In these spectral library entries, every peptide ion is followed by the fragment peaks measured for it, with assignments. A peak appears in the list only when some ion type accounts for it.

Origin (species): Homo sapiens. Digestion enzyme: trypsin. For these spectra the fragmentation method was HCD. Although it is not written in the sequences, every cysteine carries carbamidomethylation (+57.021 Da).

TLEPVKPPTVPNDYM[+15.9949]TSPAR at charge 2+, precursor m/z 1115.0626
1885.927  3 <y(17)>
1822.914  3 <b(17)-CH4SO>
1689.810  4 <y(15)>
1561.729  72 <y(14)>
1544.706  6 <y(14)-NH3>
1543.705  4 <y(14)-H2O>
1497.730  100 <y(14)-CH4SO>
1464.677  14 <y(13)>
1400.682  10 <y(13)-CH4SO>
1367.619  4 <y(12)>
1167.506  16 <y(10)>
1103.514  11 <y(10)-CH4SO>
1083.063  8 <precursor-CH4SO^2+>
1062.613  4 <b(10)>
1007.992  3 <y(18)^2+>
943.470  3 <y(17)^2+>
911.471  3 <y(17)-CH4SO^2+>
845.415  5 <y(15)^2+>
841.385  11 <y(7)>
813.918  5 <y(15)-CH4SO^2+ isotope>
813.415  3 <y(15)-CH4SO^2+>
781.369  26 <y(14)^2+>
777.388  10 <y(7)-CH4SO>
765.449  7 <b(7)>
749.369  28 <y(14)-CH4SO^2+>
668.396  3 <b(6)>
584.260  3 <y(10)^2+>
540.302  7 <b(5)>
531.289  3 <y(5)>
512.307  6 <a(5)>
454.264  7 <int. EPVK>
441.233  16 <b(4)>
430.241  3 <y(4)>
395.228  8 <int. PPTV>
344.181  17 <b(3)>
326.169  8 <b(3)-H2O>
325.223  78 <int. PVK>
298.176  4 <int. PTV>
280.165  7 <int. PTV-H2O>
228.170  14 <int. VK>
227.102  6 <int. EP>
215.139  21 <b(2)>
199.108  3 <int. PT>
197.128  30 <b(2)-H2O>
187.144  24 <a(2)>
175.119  3 <y(1)>
Estimated probability: 0.99